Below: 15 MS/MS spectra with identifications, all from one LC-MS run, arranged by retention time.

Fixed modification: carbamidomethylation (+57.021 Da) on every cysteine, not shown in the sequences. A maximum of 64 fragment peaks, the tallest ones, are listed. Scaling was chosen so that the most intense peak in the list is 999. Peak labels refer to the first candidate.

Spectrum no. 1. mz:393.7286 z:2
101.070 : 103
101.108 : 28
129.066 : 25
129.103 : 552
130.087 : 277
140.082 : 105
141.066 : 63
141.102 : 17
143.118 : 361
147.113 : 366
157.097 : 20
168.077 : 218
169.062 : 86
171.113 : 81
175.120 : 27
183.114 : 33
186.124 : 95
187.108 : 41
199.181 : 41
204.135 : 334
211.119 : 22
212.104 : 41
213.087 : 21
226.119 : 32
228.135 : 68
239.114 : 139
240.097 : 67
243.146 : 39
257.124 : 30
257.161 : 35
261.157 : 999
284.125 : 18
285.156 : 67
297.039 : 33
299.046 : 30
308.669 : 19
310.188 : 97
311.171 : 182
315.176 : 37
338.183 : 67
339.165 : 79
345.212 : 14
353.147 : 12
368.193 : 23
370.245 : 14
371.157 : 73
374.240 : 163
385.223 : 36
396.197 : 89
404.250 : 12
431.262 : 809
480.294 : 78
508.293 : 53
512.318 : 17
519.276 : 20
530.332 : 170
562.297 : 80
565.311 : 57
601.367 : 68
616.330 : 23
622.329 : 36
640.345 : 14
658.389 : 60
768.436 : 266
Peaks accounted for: {"y1": 147.113, "y2": 204.135, "y3": 261.157, "y4": 374.240, "y5": 431.262, "y6": 530.332, "y7": 601.367, "y8": 658.389, "b3": 257.124, "b8": 640.345, "y1-H2O": 129.103, "y1-NH3": 130.087, "y2-H2O": 186.124, "y2-NH3": 187.108, "y3-H2O": 243.146, "b2-H2O": 168.077, "b2-NH3": 169.062, "b3-H2O": 239.114, "b3-NH3": 240.097, "b4-H2O": 338.183, "b4-NH3": 339.165, "b6-H2O": 508.293, "b7-H2O": 565.311, "b8-H2O": 622.329, "a1": 101.070, "int. GA": 129.066, "int. AV-CO": 143.118, "int. VG": 157.097, "int. AV": 171.113, "int. GAV": 228.135, "int. GAVG": 285.156, "immonium K": 101.108}
Best candidate: QGAVGIGGK
Probability: 99%
Other contenders: none close
Formula: C33H59N11O11; Calculated mass: 785.4396 Da

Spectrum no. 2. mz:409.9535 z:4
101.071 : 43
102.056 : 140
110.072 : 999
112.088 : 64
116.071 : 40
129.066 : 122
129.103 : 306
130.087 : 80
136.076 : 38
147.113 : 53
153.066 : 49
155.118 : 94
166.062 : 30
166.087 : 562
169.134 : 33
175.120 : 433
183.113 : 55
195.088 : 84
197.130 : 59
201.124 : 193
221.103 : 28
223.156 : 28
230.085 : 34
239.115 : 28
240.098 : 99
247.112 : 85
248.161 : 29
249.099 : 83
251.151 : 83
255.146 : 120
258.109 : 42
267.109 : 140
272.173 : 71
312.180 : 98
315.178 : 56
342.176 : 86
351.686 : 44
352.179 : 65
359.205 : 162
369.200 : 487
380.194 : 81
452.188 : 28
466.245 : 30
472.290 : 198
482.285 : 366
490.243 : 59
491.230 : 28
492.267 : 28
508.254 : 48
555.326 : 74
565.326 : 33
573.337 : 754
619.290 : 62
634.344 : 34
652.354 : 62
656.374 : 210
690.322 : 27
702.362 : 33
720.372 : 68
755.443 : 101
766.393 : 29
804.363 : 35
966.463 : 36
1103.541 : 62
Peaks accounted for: {"y1": 175.120, "y2": 312.180, "y3": 369.200, "y4": 482.285, "y3-NH3": 352.179, "y6-CH4SO": 652.354, "y7-CH4SO": 766.393, "y10-CH4SO": 1103.541, "a2": 201.124, "int. LHE": 380.194, "int. HEAN": 452.188, "int. EQLH": 508.254, "immonium Q": 101.071, "immonium E": 102.056, "immonium H": 110.072, "immonium R-NH3": 112.088}
Best candidate: VEQLHEANSM[Oxidation]LGHR
Probability: 90%
Other contenders: none close
Formula: C67H109N23O23S; Calculated mass: 1635.7787 Da

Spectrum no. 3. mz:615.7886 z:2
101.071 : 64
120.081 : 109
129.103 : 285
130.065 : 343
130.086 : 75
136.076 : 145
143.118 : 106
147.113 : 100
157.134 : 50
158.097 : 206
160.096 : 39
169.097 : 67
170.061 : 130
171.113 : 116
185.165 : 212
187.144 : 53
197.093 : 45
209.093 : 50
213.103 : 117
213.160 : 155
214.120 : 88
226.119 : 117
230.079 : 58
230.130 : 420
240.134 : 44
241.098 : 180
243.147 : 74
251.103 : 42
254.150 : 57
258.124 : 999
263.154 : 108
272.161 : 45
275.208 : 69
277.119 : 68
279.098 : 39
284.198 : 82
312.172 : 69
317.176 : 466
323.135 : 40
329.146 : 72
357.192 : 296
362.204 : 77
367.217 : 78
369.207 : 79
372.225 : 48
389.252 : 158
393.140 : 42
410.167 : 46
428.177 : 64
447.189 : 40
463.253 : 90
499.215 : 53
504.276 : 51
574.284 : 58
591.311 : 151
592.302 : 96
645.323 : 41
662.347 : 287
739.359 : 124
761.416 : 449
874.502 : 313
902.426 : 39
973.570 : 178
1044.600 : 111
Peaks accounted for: {"y1": 147.113, "y3": 362.204, "y4": 463.253, "y5": 592.302, "y6": 739.359, "y7": 902.426, "b2": 214.120, "b3": 329.146, "y1-H2O": 129.103, "y1-NH3": 130.086, "y5-H2O": 574.284, "b2-NH3": 197.093, "immonium Q": 101.071, "immonium F": 120.081, "immonium Y": 136.076}
Best candidate: VNDYFETSQK
Probability: 90%
Other contenders: none close
Formula: C54H79N13O20; Calculated mass: 1229.5564 Da
Probably mixed in: WAVIVASDNKK [z=2] - b2 258.124, y2 275.208, b3 357.192, y3 389.252, y4 504.276, y5 591.311, y6 662.347, y7 761.416, y8 874.502, y9 973.570

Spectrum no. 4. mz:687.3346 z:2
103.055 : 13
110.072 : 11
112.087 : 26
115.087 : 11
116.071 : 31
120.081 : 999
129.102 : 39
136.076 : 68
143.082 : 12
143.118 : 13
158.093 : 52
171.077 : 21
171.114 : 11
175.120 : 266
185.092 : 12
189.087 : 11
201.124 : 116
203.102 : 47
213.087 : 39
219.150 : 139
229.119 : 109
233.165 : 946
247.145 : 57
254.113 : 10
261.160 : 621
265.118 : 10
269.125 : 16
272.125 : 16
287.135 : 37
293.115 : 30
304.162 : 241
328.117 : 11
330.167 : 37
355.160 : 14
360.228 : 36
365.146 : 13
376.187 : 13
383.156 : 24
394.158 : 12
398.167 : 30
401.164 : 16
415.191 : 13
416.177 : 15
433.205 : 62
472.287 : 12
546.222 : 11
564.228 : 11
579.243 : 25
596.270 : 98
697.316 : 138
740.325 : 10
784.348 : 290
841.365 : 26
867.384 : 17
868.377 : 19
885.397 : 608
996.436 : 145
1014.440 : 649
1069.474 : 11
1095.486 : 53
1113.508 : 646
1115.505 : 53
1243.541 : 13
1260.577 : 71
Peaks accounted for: {"y1": 175.120, "y2": 304.162, "y3": 433.205, "y4": 596.270, "y5": 697.316, "y6": 784.348, "y7": 885.397, "y8": 1014.440, "y9": 1113.508, "y10": 1260.577, "b2": 261.160, "b3": 360.228, "y1-NH3": 158.093, "y2-NH3": 287.135, "y3-H2O": 415.191, "y3-NH3": 416.177, "y4-NH3": 579.243, "y7-H2O": 867.384, "y7-NH3": 868.377, "y8-H2O": 996.436, "y10-NH3": 1243.541, "a2": 233.165, "int. TS-H2O": 171.077, "int. TS": 189.087, "int. VE-CO": 201.124, "int. FV-CO": 219.150, "int. VE": 229.119, "int. FV": 247.145, "int. TY": 265.118, "int. YE": 293.115, "int. VET": 330.167, "int. FVE": 376.187, "immonium R-NH3": 112.087, "immonium F": 120.081, "immonium Y": 136.076}
Best candidate: LFVETSTYEER
Probability: 99%
Other contenders: none close
Formula: C61H92N14O22; Calculated mass: 1372.6511 Da

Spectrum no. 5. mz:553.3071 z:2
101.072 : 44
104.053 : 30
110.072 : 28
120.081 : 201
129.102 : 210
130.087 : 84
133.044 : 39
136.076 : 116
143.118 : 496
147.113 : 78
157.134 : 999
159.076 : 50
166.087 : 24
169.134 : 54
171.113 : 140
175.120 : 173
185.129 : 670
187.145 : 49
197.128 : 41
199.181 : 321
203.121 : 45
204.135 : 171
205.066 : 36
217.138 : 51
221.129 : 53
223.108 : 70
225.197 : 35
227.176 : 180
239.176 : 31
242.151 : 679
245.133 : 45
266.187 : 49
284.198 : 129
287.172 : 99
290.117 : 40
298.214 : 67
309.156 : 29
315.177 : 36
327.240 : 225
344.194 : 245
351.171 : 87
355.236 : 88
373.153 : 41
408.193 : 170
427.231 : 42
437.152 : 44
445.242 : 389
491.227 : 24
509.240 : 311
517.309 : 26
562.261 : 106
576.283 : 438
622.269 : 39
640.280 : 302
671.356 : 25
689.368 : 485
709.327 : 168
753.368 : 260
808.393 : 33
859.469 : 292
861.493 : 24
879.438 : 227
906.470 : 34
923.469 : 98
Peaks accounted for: {"y1": 175.120, "y6": 562.261, "y7": 709.327, "y8": 808.393, "y9": 879.438, "b2": 227.176, "b3": 298.214, "a2": 199.181, "immonium F": 120.081}
Best candidate: IIAVFGSGGER
Probability: 90%
Other contenders: none close
Formula: C49H80N14O15; Calculated mass: 1104.5928 Da
Probably mixed in: ALGIIMTGM[Oxidation]GK [z=2] - y1 147.113, b2 185.129, y2 204.135, b3 242.151, y3 351.171, b4 355.236, y4 408.193, y5 509.240, y6 640.280, y7 753.368, y9 923.469

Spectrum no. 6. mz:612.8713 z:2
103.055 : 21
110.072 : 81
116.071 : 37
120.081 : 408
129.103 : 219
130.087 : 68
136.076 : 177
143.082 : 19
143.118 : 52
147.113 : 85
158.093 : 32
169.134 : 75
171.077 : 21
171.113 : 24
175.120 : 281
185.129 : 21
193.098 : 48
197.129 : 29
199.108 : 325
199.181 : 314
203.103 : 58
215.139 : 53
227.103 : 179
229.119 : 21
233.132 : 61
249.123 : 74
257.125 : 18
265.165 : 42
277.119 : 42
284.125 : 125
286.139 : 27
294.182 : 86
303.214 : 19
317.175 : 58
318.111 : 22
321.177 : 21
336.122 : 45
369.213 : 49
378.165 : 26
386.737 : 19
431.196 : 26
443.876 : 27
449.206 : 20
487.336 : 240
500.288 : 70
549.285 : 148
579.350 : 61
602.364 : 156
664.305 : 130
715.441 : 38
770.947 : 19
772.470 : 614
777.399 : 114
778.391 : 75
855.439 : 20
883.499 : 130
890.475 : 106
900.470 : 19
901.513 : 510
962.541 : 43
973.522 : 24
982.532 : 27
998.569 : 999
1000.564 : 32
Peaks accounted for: {"y1": 175.120, "y2": 303.214, "y4": 487.336, "y5": 602.364, "y6": 715.441, "y7": 772.470, "y7²⁺": 386.737, "y8": 901.513, "y9": 998.569, "y1-NH3": 158.093, "y8-H2O": 883.499, "a2": 199.181, "int. GL-CO": 143.118, "int. GL": 171.113, "int. AL": 185.129, "int. PE-CO": 199.108, "int. PE": 227.103, "int. LD": 229.119, "int. PEG": 284.125, "int. GLD": 286.139}
Best candidate: LIPEGLDALKR
Probability: 99%
Other contenders: none close
Formula: C55H97N15O16; Calculated mass: 1223.7238 Da

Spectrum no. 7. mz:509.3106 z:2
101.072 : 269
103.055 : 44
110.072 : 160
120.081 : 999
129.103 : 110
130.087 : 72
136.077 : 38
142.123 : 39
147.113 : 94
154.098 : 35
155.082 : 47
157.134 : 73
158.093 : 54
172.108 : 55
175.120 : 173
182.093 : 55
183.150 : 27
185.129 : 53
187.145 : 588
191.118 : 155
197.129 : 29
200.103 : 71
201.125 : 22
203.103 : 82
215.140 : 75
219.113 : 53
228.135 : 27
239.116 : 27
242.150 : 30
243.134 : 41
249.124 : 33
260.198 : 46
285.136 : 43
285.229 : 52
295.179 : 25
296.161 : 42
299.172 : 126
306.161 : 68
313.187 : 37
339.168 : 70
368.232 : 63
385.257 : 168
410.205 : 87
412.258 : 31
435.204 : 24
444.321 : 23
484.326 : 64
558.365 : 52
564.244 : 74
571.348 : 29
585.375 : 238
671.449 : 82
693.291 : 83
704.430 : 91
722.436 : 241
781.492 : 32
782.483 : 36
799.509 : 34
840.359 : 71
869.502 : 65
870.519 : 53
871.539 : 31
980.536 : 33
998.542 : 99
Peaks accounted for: {"y1": 147.113, "y2": 260.198, "y4": 444.321, "y5": 558.365, "y6": 671.449, "y7": 799.509, "b2": 219.113, "y1-H2O": 129.103, "y1-NH3": 130.087, "y7-NH3": 782.483, "a2": 191.118, "int. LNA": 299.172, "int. AQL": 313.187, "int. LNAL": 412.258, "immonium Q": 101.072, "immonium F": 120.081}
Best candidate: FAQLNALIK
Probability: 99%
Other contenders: none close
Formula: C48H80N12O12; Calculated mass: 1016.6019 Da
Probably mixed in: TKELVIFEEEMR [z=3] - y1 175.120, y2 306.161, y3 435.204, b5 571.348, y5 693.291, y6 840.359

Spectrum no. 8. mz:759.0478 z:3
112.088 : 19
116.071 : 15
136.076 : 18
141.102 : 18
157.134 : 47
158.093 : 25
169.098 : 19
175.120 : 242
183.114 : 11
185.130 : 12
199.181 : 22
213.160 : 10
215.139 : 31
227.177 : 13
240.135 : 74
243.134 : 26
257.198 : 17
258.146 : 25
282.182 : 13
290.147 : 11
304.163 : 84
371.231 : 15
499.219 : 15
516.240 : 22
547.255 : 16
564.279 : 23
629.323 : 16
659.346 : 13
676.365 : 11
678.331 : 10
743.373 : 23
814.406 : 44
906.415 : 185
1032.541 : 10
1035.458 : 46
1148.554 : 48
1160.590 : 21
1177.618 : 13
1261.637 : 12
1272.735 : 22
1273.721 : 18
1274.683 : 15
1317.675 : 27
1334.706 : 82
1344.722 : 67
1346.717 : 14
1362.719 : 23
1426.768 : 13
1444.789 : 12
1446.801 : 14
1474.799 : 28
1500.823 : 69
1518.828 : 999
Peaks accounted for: {"y1": 175.120, "y2": 304.163, "y4": 516.240, "y5": 629.323, "y6": 743.373, "y7": 814.406, "b2": 243.134, "b8": 1032.541, "y1-NH3": 158.093, "y4-NH3": 499.219, "a2": 215.139, "immonium R-NH3": 112.088, "immonium Y": 136.076}
Best candidate: ELLLREYDDTNVANLPDER
Probability: 90%
Other contenders: none close
Formula: C97H155N27O36; Calculated mass: 2274.1128 Da
Probably mixed in: ASVLLEPMNPYER [z=2] - b3 258.146, b4 371.231, y4 564.279, y7 906.415, y8 1035.458

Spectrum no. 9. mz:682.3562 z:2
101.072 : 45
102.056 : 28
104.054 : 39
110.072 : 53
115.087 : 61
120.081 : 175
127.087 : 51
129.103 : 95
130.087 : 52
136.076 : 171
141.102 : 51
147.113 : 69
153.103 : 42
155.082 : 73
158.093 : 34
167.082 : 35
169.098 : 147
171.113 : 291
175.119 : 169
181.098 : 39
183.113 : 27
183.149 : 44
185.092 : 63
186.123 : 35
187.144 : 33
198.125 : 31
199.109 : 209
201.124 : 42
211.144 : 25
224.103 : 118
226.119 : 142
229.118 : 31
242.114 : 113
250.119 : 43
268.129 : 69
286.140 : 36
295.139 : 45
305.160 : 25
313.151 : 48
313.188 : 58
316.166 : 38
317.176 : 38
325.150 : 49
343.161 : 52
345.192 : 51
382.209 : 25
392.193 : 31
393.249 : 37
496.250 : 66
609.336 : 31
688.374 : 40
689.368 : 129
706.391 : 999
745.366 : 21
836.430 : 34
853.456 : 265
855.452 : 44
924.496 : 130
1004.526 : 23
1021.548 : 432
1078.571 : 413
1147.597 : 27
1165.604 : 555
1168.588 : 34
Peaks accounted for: {"y1": 175.119, "y4": 496.250, "y5": 609.336, "y6": 706.391, "y7": 853.456, "y8": 924.496, "y9": 1021.548, "y10": 1078.571, "y11": 1165.604, "b2": 199.109, "b3": 286.140, "b4": 343.161, "y1-NH3": 158.093, "y2-NH3": 305.160, "y3-NH3": 392.193, "y6-H2O": 688.374, "y6-NH3": 689.368, "y7-NH3": 836.430, "y9-NH3": 1004.526, "y11-H2O": 1147.597, "b2-H2O": 181.098, "b3-H2O": 268.129, "b4-H2O": 325.150, "a2": 171.113, "int. GP-CO": 127.087, "int. PA-CO": 141.102, "int. GP": 155.082, "int. PS-H2O": 167.082, "int. PA": 169.098, "int. LS-H2O": 183.113, "int. PL-CO": 183.149, "int. PS": 185.092, "int. LS": 201.124, "int. PL": 211.144, "int. PSG-H2O": 224.103, "int. GPA": 226.119, "int. PSG": 242.114, "int. SGPA": 313.151, "int. PAF": 316.166, "immonium F": 120.081}
Best candidate: TPSGPAFPLSSFR
Probability: 99%
Other contenders: none close
Formula: C63H94N16O18; Calculated mass: 1362.6932 Da

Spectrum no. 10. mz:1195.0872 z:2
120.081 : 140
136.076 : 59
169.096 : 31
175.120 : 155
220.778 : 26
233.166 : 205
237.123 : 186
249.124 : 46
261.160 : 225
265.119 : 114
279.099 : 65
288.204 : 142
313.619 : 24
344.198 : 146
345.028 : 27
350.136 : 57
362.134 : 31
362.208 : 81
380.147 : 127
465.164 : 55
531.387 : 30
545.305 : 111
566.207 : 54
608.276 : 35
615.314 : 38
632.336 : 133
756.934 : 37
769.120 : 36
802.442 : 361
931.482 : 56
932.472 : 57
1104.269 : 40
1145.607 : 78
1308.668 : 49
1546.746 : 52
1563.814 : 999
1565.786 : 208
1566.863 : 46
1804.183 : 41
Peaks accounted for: {"y1": 175.120, "y2": 288.204, "y5": 545.305, "y6": 632.336, "y8": 802.442, "y9": 931.482, "y11": 1145.607, "y12": 1308.668, "y15": 1563.814, "b2": 261.160, "b3": 362.208, "y6-NH3": 615.314, "b3-H2O": 344.198, "a2": 233.166, "int. PA": 169.096, "int. TY-CO": 237.123, "int. FT": 249.124, "int. TY": 265.119, "int. YD": 279.099, "int. YDA": 350.136, "int. TYD-H2O": 362.134, "int. TYD": 380.147, "int. YDAD": 465.164, "immonium F": 120.081, "immonium Y": 136.076}
Best candidate: IFTYDADPASYTLEGLSGAEIR
Probability: 99%
Other contenders: none close
Formula: C107H161N25O37; Calculated mass: 2388.1485 Da

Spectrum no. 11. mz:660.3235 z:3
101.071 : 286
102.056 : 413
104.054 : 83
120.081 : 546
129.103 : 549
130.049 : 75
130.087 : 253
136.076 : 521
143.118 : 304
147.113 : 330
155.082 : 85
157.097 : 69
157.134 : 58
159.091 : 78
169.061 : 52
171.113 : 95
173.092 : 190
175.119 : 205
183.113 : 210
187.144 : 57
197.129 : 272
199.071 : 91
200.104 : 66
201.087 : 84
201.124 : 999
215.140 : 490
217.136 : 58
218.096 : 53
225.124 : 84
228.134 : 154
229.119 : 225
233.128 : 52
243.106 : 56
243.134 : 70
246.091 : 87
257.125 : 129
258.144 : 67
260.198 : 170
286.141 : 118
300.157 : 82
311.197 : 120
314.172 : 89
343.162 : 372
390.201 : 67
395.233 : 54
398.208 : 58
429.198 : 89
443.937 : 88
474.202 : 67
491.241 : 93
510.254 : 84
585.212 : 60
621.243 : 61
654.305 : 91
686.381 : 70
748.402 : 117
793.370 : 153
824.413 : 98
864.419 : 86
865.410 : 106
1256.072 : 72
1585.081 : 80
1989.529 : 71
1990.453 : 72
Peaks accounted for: {"y1": 147.113, "y2": 260.198, "y8": 864.419, "b2": 229.119, "b3": 343.162, "b4": 474.202, "y1-H2O": 129.103, "y1-NH3": 130.087, "a2": 201.124, "int. QAG": 257.125, "int. AEV": 300.157, "immonium Q": 101.071, "immonium E": 102.056, "immonium M": 104.054}
Best candidate: DINMITAEVQAGSEEMLK
Probability: 90%
Other contenders: none close
Formula: C82H139N21O31S2; Calculated mass: 1977.9387 Da

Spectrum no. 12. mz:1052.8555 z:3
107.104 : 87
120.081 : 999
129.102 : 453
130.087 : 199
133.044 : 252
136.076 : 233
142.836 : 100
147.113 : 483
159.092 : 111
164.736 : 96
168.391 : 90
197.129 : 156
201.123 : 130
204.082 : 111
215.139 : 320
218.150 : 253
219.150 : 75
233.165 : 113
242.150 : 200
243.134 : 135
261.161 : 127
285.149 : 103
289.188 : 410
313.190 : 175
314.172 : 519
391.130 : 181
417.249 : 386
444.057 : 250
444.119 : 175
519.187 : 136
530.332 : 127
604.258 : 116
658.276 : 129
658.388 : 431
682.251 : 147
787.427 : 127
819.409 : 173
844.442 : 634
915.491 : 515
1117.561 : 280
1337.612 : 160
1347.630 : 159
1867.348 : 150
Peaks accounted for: {"y1": 147.113, "y2": 218.150, "y3": 289.188, "y4": 417.249, "y5": 530.332, "y7": 658.388, "y8": 787.427, "y9": 844.442, "y10": 915.491, "y14": 1347.630, "b2": 243.134, "b3": 314.172, "b12": 1337.612, "y1-H2O": 129.102, "y1-NH3": 130.087, "y2-NH3": 201.123, "a2": 215.139, "int. IF-CO": 233.165, "int. LQ": 242.150, "int. IF": 261.161, "int. ALQ": 313.190, "int. M[Oxidation]GAD": 391.130, "immonium F": 120.081, "immonium C(cam)": 133.044, "immonium Y": 136.076}
Best candidate: ELALTQYQM[Oxidation]GADIIFVCASNAGEGALQAAK
Probability: 90%
Other contenders: none close
Formula: C136H218N36O46S2; Calculated mass: 3155.5267 Da

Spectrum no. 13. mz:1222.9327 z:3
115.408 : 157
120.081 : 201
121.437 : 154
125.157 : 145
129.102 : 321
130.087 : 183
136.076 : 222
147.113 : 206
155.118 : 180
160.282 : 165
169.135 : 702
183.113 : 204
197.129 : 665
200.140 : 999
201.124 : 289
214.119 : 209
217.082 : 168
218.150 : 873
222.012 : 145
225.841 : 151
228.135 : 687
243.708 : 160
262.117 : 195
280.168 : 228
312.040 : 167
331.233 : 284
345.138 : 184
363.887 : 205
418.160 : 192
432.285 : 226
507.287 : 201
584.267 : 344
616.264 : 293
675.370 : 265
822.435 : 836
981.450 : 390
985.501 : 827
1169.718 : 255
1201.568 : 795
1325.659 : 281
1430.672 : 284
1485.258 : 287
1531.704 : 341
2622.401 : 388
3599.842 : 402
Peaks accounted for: {"y1": 147.113, "y2": 218.150, "y3": 331.233, "y4": 432.285, "y6": 675.370, "y7": 822.435, "y8": 985.501, "y10": 1201.568, "b2": 228.135, "b13": 1325.659, "y1-H2O": 129.102, "y1-NH3": 130.087, "y2-NH3": 201.124, "b10-H2O": 981.450, "a2": 200.140, "int. PV-CO": 169.135, "int. PV": 197.129, "int. VN": 214.119, "int. TD": 217.082, "int. FN": 262.117, "int. NET": 345.138, "int. PVTGND": 584.267, "immonium F": 120.081, "immonium Y": 136.076}
Best candidate: NIAQGEGDLTVNLPVTGNDEVTDLSEYFNETIAK
Probability: 90%
Other contenders: none close
Formula: C158H248N40O60; Calculated mass: 3665.7584 Da

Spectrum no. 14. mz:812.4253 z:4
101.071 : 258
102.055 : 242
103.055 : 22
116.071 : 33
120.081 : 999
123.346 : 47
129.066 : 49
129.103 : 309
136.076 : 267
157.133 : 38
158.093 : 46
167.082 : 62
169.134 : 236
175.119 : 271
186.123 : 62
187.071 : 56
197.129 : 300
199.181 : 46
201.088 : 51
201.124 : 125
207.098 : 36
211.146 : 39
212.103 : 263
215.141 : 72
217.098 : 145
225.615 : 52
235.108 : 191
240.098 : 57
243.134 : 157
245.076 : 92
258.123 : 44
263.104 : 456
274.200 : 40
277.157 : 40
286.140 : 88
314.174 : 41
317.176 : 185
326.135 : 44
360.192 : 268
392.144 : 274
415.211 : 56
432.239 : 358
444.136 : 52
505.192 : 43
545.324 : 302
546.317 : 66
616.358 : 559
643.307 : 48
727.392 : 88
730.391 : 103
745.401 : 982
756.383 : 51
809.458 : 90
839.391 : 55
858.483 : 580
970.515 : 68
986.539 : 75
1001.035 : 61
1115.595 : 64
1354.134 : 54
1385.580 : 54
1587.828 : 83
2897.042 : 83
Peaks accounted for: {"y1": 175.119, "y3": 432.239, "y4": 545.324, "y5": 616.358, "y6": 745.401, "y7": 858.483, "y8": 986.539, "y9": 1115.595, "y13": 1587.828, "b2": 263.104, "b3": 392.144, "y1-NH3": 158.093, "y3-NH3": 415.211, "y6-H2O": 727.392, "b12-H2O²⁺": 643.307, "a2": 235.108, "int. PV-CO": 169.134, "int. GK": 186.123, "int. DA": 187.071, "int. PV": 197.129, "int. EA": 201.088, "int. LE-CO": 215.141, "int. LE": 243.134, "int. DE": 245.076, "int. AW": 258.123, "int. YL": 277.157, "int. VDA": 286.140, "int. LEA": 314.174, "int. PVY": 360.192, "immonium Q": 101.071, "immonium E": 102.055, "immonium F": 120.081, "immonium Y": 136.076}
Best candidate: FDEVDAVGKDINDIKPVYLEQLEAIAWR
Probability: 90%
Other contenders: none close
Formula: C148H228N36O46; Calculated mass: 3245.6608 Da

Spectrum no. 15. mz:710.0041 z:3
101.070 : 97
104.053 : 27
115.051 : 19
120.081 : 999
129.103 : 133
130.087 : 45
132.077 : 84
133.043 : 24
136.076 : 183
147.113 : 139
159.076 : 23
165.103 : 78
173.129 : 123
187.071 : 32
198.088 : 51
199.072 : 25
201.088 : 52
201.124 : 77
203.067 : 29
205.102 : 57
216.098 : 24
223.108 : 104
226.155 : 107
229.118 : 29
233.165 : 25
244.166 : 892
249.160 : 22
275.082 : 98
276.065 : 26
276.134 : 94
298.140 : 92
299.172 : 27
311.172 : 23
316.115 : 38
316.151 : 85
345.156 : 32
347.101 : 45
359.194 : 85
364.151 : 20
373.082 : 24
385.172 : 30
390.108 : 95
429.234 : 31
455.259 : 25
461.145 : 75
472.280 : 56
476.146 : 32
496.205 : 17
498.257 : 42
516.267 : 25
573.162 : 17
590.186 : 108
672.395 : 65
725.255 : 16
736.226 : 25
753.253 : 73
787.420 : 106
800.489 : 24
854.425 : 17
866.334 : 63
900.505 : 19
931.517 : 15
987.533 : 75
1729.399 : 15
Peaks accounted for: {"y1": 147.113, "y2": 244.166, "y3": 359.194, "y4": 472.280, "y6": 672.395, "y7": 787.420, "y8": 900.505, "y9": 987.533, "b2": 275.082, "b3": 390.108, "b4": 461.145, "b5": 590.186, "b6": 753.253, "b7": 866.334, "y1-H2O": 129.103, "y1-NH3": 130.087, "y2-H2O": 226.155, "b3-NH3": 373.082, "b5-NH3": 573.162, "b6-NH3": 736.226, "a6": 725.255, "int. DA-CO": 159.076, "int. SI-CO": 173.129, "int. DA": 187.071, "int. QS-H2O": 198.088, "int. AE": 201.088, "int. SI": 201.124, "int. DS": 203.067, "int. QS": 216.098, "int. ID": 229.118, "int. CD": 276.065, "int. FQ": 276.134, "int. SID-H2O": 298.140, "int. DAE": 316.115, "int. SID": 316.151, "int. CDA": 347.101, "int. AEY": 364.151, "int. IDSL": 429.234, "int. CDAE": 476.146, "immonium Q": 101.070, "immonium F": 120.081, "immonium C(cam)": 133.043, "immonium Y": 136.076}
Best candidate: NCDAEYLFQSIDSLIDPK
Probability: 99%
Other contenders: none close
Formula: C93H142N22O33S; Calculated mass: 2126.9830 Da

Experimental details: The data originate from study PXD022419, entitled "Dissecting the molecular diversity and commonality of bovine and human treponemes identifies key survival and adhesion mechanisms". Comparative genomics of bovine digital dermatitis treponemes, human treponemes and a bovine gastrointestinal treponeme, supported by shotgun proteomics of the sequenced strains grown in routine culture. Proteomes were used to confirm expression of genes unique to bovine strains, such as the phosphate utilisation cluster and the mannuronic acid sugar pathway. Conditions of this sample: material: cell pellet. Digestion enzyme: trypsin. Instrument used: Q Exactive.